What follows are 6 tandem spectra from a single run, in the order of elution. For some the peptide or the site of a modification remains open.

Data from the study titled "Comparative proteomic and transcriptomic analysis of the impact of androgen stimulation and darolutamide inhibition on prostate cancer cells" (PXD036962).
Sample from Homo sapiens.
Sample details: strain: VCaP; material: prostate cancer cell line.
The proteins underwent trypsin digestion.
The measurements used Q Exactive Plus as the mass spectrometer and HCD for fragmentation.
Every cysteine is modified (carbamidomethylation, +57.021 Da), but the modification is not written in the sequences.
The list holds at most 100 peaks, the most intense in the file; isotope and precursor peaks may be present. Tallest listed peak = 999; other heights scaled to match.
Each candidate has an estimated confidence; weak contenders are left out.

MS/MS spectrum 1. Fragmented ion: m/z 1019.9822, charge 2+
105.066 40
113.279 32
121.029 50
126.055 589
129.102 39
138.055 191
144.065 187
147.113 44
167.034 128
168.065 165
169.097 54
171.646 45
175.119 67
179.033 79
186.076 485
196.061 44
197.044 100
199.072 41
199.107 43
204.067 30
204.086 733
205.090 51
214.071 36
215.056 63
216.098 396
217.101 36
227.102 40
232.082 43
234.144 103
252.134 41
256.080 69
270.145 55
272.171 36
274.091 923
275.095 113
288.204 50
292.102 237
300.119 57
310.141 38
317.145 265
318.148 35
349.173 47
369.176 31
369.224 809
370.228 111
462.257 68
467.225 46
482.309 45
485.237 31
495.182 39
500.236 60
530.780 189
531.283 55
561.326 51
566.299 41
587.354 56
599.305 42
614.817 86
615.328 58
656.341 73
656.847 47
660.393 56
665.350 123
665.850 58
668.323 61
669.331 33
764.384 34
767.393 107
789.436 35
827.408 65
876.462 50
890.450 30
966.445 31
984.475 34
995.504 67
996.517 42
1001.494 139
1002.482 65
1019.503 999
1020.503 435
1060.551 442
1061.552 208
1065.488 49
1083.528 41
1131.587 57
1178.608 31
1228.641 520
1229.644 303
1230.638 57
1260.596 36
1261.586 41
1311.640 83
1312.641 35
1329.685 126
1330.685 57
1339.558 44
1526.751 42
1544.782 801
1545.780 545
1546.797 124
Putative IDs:
- SQTPAPSSEVVLDSK and O-linked sugar of composition HexNAc1NeuAc1 (+494.175 Da), position not fixed by the fragments (very likely, 90%)
Precursor neutral mass: 2037.950 Da
Annotated peaks: 129.10: y1-H2O; 138.06: ox HexNAc fragment; 144.07: ox HexNAc fragment; 147.11: y1; 168.07: ox HexNAc-2H2O; 169.10: int(PA); 186.08: ox HexNAc-H2O; 199.07: b2-NH3; 199.11: int(TP); 204.09: ox HexNAc; 205.09: ox HexNAc 13C; 216.10: b2; 217.10: b2 13C; 234.14: y2; 252.13: int(TPA-H2O); 270.15: int(TPA); 274.09: ox NeuAc-H2O; 275.10: ox NeuAc-H2O 13C; 292.10: ox NeuAc; 300.12: b3-NH3; 317.15: b3; 318.15: b3 13C; 349.17: y3; 462.26: y4; 467.23: b5-H2O; 485.24: b5; 500.24: int(PSSEV); 530.78: y10++; 531.28: y10++ 13C; 561.33: y5; 566.30: y11++; 599.31: int(PSSEVV); 614.82: y12++; 656.34: y13-H2O++; 656.85: y13-H2O++ 13C; 660.39: y6; 665.35: y13++; 665.85: y13++ 13C; 789.44: y7; 876.46: y8; 966.45: b10-H2O; 984.48: b10; 1060.55: y10; 1061.55: y10 13C; 1083.53: b11; 1131.59: y11; 1178.61: b12-H2O; 1228.64: y12; 1229.64: y12 13C; 1230.64: y12 13C2; 1311.64: b13; 1312.64: b13 13C; 1329.69: y13; 1330.69: y13 13C; 1544.78: Y0; 1545.78: Y0 13C

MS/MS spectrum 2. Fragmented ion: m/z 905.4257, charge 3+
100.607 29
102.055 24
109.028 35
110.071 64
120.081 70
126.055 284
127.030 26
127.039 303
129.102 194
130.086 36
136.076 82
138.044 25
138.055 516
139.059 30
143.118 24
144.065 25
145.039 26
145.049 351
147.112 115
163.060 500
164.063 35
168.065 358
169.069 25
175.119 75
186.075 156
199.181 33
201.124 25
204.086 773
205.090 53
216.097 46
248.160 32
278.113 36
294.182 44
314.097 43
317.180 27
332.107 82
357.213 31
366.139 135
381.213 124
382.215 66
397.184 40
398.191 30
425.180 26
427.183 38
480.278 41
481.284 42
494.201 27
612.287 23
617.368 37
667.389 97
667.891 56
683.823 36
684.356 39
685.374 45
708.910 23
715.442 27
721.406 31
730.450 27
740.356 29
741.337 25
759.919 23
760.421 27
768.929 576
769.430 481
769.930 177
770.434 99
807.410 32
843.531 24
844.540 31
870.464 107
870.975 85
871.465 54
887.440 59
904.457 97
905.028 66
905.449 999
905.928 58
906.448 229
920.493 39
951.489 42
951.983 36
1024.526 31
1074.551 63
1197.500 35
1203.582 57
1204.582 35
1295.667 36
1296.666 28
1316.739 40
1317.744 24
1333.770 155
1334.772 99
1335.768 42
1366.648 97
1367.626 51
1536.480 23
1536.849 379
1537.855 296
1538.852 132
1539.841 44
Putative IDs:
- KLDFIILN[+1378.4757]ETK at M+2 (very likely, 90%)
Modifications: an N-glycan of composition HexNAc2Hex6 on N8
Bond coverage: 6 of 10
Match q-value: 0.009
Precursor neutral mass: 2713.255 Da (M+2 peak)
Annotated peaks: 102.06: Imm-E; 120.08: Imm-F; 129.10: y1-H2O; 130.09: y1-NH3; 138.06: ox HexNAc fragment; 139.06: ox HexNAc fragment 13C; 144.07: ox HexNAc fragment; 147.11: y1; 168.07: ox HexNAc-2H2O; 169.07: ox HexNAc-2H2O 13C; 186.08: ox HexNAc-H2O; 204.09: ox HexNAc; 205.09: ox HexNAc 13C; 248.16: y2; 357.21: b3; 366.14: ox HexHexNAc; 480.28: y8-H2O++; 617.37: b5; 667.39: Y0++; 667.89: Y0++ 13C; 730.45: b6; 768.93: Y1++; 769.43: Y1++ 13C; 769.93: Y1++ 13C2; 770.43: Y1++ 13C3; 843.53: b7; 844.54: b7 13C; 870.46: Y2++; 951.49: Y3++; 951.98: Y3++ 13C; 1333.77: Y0; 1334.77: Y0 13C; 1335.77: Y0 13C2; 1536.85: Y1; 1537.86: Y1 13C; 1538.85: Y1 13C2

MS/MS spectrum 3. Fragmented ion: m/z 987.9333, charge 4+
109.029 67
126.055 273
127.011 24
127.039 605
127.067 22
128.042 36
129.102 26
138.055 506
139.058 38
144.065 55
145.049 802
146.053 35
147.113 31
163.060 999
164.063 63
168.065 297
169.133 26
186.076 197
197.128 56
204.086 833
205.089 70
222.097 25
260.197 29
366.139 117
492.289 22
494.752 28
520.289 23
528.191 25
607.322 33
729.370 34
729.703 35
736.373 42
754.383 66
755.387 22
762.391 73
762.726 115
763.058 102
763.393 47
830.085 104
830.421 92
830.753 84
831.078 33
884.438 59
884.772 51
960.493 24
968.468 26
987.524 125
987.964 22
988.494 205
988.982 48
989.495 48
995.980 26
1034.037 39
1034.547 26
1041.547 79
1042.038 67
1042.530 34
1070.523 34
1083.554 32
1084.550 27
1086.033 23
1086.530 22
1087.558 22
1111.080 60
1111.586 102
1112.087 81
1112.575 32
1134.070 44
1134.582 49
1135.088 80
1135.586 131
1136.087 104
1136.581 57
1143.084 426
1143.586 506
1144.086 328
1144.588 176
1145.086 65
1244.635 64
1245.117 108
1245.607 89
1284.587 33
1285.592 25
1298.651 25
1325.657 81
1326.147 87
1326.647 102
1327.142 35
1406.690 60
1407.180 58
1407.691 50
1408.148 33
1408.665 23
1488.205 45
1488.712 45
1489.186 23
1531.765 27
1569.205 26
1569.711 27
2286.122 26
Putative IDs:
- VPVSHSFPHPLYN[+1864.6342]M[+15.9949]SLLK at M+2 (very likely, 90%)
Modifications: an N-glycan of composition HexNAc2Hex9 on N13 and oxidation on M14
Bond coverage: 8 of 17
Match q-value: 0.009
Precursor neutral mass: 3947.704 Da (M+2 peak)
Annotated peaks: 129.10: y1-H2O; 138.06: ox HexNAc fragment; 139.06: ox HexNAc fragment 13C; 144.07: ox HexNAc fragment; 147.11: y1; 168.07: ox HexNAc-2H2O; 169.13: a2; 186.08: ox HexNAc-H2O; 197.13: b2; 204.09: ox HexNAc; 205.09: ox HexNAc 13C; 260.20: y2; 366.14: ox HexHexNAc; 492.29: a5; 494.75: b9++; 520.29: b5; 528.19: ox Hex2HexNAc; 607.32: b6; 729.37: b13-H2O++; 736.37: b7-H2O; 754.38: b7; 755.39: b7 13C; 762.39: Y1+++; 762.73: Y1+++ 13C; 763.06: Y1+++ 13C2; 763.39: Y1+++ 13C3; 830.09: Y2+++; 830.42: Y2+++ 13C; 830.75: Y2+++ 13C2; 884.44: y7; 1041.55: Y0++; 1143.08: Y1++; 1143.59: Y1++ 13C; 1144.09: Y1++ 13C2; 1144.59: Y1++ 13C3; 1244.64: Y2++; 1325.66: Y3++; 1406.69: Y4++; 1407.18: Y4++ 13C; 1407.69: Y4++ 13C2

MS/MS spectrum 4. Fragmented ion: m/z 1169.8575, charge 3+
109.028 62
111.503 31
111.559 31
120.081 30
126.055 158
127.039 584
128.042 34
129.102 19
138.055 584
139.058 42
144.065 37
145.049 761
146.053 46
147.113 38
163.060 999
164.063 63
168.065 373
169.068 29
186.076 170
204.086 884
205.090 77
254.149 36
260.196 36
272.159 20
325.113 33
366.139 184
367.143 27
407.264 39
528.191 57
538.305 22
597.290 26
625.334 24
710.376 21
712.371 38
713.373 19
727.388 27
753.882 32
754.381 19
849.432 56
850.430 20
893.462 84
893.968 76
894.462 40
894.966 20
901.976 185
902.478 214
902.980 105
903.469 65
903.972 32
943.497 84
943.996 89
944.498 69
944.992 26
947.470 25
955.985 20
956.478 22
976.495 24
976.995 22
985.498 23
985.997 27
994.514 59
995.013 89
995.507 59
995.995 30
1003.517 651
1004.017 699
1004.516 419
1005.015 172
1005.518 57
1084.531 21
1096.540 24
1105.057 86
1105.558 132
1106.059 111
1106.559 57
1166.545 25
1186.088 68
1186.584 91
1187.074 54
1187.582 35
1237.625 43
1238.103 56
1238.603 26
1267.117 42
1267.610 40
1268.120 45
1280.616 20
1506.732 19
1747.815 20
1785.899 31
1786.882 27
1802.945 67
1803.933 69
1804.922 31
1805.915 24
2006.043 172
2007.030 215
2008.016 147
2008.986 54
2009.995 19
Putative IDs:
- LSALDNLLNHSSMFLK with an N-glycan of about 1705 Da, composition not settled (very likely, 90%)
Precursor neutral mass: 3506.551 Da
Annotated peaks: 120.08: Imm-F; 129.10: y1-H2O; 138.06: ox HexNAc fragment; 139.06: ox HexNAc fragment 13C; 144.07: ox HexNAc fragment; 147.11: y1; 168.07: ox HexNAc-2H2O; 169.07: ox HexNAc-2H2O 13C; 186.08: ox HexNAc-H2O; 204.09: ox HexNAc; 205.09: ox HexNAc 13C; 254.15: b3-H2O; 260.20: y2; 272.16: b3; 366.14: ox HexHexNAc; 367.14: ox HexHexNAc 13C; 407.26: y3; 528.19: ox Hex2HexNAc; 538.31: y4; 597.29: b6-NH3; 625.33: y5; 710.38: b7-NH3; 712.37: y6; 713.37: y6 13C; 727.39: b7; 849.43: y7; 850.43: y7 13C; 901.98: Y0++; 902.48: Y0++ 13C; 902.98: Y0++ 13C2; 1003.52: Y1++; 1004.02: Y1++ 13C; 1004.52: Y1++ 13C2; 1005.02: Y1++ 13C3; 1105.06: Y2++; 1105.56: Y2++ 13C; 1106.06: Y2++ 13C2; 1106.56: Y2++ 13C3; 1186.09: Y3++; 1186.58: Y3++ 13C; 1267.12: Y4++; 1267.61: Y4++ 13C; 1268.12: Y4++ 13C2; 1802.95: Y0; 1803.93: Y0 13C; 1804.92: Y0 13C2; 1805.92: Y0 13C3; 2006.04: Y1; 2007.03: Y1 13C; 2008.02: Y1 13C2

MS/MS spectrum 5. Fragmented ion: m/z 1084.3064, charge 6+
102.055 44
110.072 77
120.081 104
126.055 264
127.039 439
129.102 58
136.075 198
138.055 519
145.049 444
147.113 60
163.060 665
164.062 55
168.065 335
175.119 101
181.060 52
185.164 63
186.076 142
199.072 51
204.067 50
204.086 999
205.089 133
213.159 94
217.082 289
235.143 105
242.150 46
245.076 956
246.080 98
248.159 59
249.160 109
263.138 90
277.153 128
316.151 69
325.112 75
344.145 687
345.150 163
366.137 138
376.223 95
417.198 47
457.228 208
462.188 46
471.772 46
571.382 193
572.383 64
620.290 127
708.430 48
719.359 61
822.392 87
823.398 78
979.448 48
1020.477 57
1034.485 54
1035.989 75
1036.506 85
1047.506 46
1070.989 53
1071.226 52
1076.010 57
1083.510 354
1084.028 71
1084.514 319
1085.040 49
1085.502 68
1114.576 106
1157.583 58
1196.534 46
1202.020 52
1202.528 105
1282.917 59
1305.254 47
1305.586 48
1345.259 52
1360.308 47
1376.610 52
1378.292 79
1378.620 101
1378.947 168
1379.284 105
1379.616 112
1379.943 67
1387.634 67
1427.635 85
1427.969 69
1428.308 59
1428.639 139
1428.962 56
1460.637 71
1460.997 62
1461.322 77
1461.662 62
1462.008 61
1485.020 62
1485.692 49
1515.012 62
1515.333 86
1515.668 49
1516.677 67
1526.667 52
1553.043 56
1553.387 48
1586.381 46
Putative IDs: no peptide assigned
Precursor neutral mass: 6499.795 Da

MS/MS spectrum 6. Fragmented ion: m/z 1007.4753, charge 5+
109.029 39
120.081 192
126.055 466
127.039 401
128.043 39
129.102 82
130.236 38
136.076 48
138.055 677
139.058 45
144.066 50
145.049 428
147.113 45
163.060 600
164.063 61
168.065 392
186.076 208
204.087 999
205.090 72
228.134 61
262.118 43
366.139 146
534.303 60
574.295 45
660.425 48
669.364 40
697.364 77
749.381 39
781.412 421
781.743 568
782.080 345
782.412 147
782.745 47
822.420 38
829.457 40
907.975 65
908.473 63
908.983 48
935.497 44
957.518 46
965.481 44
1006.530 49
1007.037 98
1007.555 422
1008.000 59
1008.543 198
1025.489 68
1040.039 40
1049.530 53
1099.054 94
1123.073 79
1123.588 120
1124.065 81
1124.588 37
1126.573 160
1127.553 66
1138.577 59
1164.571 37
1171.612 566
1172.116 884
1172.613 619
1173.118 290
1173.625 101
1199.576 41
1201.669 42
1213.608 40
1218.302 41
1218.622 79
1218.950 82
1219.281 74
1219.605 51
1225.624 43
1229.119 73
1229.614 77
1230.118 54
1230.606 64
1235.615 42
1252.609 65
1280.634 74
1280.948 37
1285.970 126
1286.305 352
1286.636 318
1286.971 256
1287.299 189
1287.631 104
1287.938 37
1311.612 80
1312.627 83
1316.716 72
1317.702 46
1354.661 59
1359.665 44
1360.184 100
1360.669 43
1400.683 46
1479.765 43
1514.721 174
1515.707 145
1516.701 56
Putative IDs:
- KMSN[+1378.4757]ITFLNFDPPIEEFHQYYQHIVTTLVK at M+2 (very likely, 90%)
Modifications: an N-glycan of composition HexNAc2Hex6 on N4
Bond coverage: 9 of 29
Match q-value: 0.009
Precursor neutral mass: 5032.340 Da (M+2 peak)
Annotated peaks: 120.08: Imm-F; 129.10: y1-H2O; 136.08: Imm-Y; 138.06: ox HexNAc fragment; 139.06: ox HexNAc fragment 13C; 144.07: ox HexNAc fragment; 147.11: y1; 168.07: ox HexNAc-2H2O; 186.08: ox HexNAc-H2O; 204.09: ox HexNAc; 205.09: ox HexNAc 13C; 228.13: int(NI); 262.12: int(NF); 366.14: ox HexHexNAc; 574.30: b5; 660.43: y6; 781.41: y19+++; 781.74: y19+++ 13C; 782.08: y19+++ 13C2; 782.41: y19+++ 13C3; 822.42: b7; 935.50: b8; 1049.53: b9; 1123.07: y18++; 1171.61: y19++; 1172.12: y19++ 13C; 1172.61: y19++ 13C2; 1173.12: y19++ 13C3; 1218.30: Y0+++; 1229.12: y20++; 1229.61: y20++ 13C; 1230.12: y20++ 13C2; 1285.97: Y1+++; 1286.31: Y1+++ 13C; 1286.64: Y1+++ 13C2; 1286.97: Y1+++ 13C3; 1359.67: y22++